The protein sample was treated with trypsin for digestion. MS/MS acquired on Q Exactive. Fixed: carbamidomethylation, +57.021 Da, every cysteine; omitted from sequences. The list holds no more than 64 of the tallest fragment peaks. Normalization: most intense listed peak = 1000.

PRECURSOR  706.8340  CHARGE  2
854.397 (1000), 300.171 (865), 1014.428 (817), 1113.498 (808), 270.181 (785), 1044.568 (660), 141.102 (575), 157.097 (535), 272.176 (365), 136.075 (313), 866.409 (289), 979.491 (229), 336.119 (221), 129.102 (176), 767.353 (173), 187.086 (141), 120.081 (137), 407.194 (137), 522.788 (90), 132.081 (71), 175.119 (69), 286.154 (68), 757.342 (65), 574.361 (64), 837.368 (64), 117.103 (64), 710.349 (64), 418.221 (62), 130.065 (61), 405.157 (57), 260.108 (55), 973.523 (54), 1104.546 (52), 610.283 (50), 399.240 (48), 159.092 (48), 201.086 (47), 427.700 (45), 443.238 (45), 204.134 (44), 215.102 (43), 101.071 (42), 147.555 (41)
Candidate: IWVCPFCFQR
Estimated probability: 99%
Error: +0.4 ppm
Share of listed intensity explained: 48%
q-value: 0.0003
Neutral mass: 1411.653 Da
Stretches of unproven order: I1-W2, C7-Q9
Identified fragments: 101.071 (imm. Q); 120.081 (imm. F); 159.092 (imm. W); 175.119 (y(1)); 260.108 (internal VC); 272.176 (a(2)); 286.154 (y(2)-NH3); 300.171 (b(2)); 399.240 (b(3)); 405.157 (internal CPF); 427.700 (y(6)++); 610.283 (y(4)); 757.342 (y(5)); 837.368 (y(6)-NH3); 854.397 (y(6)); 1014.428 (y(7)); 1113.498 (y(8))